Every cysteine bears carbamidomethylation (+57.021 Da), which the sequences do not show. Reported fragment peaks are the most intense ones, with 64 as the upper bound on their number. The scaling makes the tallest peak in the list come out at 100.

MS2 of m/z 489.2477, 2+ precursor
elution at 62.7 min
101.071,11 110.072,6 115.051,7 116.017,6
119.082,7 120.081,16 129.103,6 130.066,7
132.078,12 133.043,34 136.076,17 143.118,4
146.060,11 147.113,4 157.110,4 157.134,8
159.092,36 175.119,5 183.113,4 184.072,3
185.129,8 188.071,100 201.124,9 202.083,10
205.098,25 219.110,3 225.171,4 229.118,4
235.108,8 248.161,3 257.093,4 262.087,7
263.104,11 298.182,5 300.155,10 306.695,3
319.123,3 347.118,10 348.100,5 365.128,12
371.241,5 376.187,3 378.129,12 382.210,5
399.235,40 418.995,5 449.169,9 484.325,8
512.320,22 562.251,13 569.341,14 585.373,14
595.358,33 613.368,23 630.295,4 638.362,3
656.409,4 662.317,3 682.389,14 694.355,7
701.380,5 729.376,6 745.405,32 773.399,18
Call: RIEITCW, probability 0.95
Mass error: +0.8 ppm
Explained intensity: 43%
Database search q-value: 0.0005
Neutral mass: 976.481 Da
Order taken from the database: R1-E3
Annotation:
immonium C(cam)	133.043
immonium W	159.092
y1	205.098
b5-H2O 2+	298.182
y2-H2O	347.118
y2	365.128
a3	371.241
b3-NH3	382.210
b3	399.235
a4	484.325
b4	512.320
a5	585.373
b5-H2O	595.358
b5	613.368
a6	745.405
b6	773.399

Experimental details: Protein cleavage by trypsin. Fragmentation by HCD; spectra measured on Q Exactive HF.